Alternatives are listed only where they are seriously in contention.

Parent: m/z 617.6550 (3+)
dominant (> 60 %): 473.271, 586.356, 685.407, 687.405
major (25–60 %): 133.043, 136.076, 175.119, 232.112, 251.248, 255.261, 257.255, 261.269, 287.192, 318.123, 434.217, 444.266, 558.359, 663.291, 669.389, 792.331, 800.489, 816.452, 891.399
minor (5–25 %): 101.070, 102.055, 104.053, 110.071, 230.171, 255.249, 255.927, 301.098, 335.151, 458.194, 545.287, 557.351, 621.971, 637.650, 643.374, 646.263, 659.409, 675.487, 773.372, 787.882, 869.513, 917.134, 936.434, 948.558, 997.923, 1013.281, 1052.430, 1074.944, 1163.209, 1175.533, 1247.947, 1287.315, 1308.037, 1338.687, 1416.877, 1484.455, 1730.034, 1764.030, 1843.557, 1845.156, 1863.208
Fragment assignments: 175.119 is y1 +R, 335.151 is y2 +C[Carbamidomethyl], 545.287 is y4 +PL, 773.372 is y6 +NN, 936.434 is y7 +Y, 444.266 is b2 +[TMT6plex]-VD, 557.351 is b3 +L, 685.407 is b4 +Q, 816.452 is b5 +M, 318.123 is y2-NH3, 101.070 is Q immonium, 104.053 is M immonium, 133.043 is C(cam) immonium, 136.076 is Y immonium, 230.171 is tag ion
Call: [TMT6plex]-VDLQMVYNNPLC[Carbamidomethyl]R (confidence 0.99)
Modifications: a TMT 6/10/11-plex tag on the N-terminus and carbamidomethylation on C12 | Formula: C77[13C]4H132N21[15N]O23S2 | Monoisotopic mass: 1849.9382 Da | Intensity explained: 29% | Bond coverage: 9 of 12 | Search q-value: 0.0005 | Precursor neutral mass: 1849.943 Da
Apparently also in the isolation window: [TMT6plex]-GWLTLC[Carbamidomethyl]VENDVC[Carbamidomethyl]R [z=3] - 434.217 is y3, 473.271 is b2, 586.356 is b3, 663.291 is y5, 687.405 is b4, 792.331 is y6, 800.489 is b5, 891.399 is y7

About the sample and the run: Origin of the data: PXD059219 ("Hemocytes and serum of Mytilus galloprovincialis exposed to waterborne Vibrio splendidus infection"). The sample was taken from Mytilus galloprovincialis. Sample details: run type: fraction series; material: hemocytes; tmt mix: 5 control and 5 Vibrio splendidus infected pools; fraction: high pH fraction 6. The peptides result from digestion with trypsin. MS/MS acquired on LTQ Orbitrap Elite.